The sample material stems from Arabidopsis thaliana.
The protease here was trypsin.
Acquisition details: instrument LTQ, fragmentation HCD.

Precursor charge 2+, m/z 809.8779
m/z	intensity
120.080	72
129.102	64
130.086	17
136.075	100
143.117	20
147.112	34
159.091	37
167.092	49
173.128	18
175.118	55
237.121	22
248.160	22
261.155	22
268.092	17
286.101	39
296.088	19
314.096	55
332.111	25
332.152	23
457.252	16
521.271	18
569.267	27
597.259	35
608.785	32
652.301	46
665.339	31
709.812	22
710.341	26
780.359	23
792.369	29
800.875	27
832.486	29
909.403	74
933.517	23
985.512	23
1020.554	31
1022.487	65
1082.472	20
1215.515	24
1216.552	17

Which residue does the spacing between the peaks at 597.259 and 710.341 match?
Observed 113.082, residue mass 113.084, matched to leucine or isoleucine (L/I).

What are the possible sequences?
SLDSH[+57.0215]IEDQFASGR, probability 90%

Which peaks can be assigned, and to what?
175.12,y1
665.34,y6
780.36,y7
909.40,y8
1022.49,y9
1216.55,y10
608.79,y10²⁺
652.30,y11²⁺
709.81,y12²⁺
597.26,b5
710.34,b6
1082.47,b9
173.13,a2
569.27,a5
800.88,parent-H2O²⁺
120.08,Imm-F

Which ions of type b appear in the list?
b5, b6 and b9.

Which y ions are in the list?
y1, y6, y7, y8, y9, y10, y11 and y12.

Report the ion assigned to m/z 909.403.
m/z 909.403 corresponds to y8, i.e. the last 8 residues (EDQFASGR), charge 1+.

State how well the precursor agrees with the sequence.
The error is +1.8 ppm relative to the theoretical m/z of 809.8764.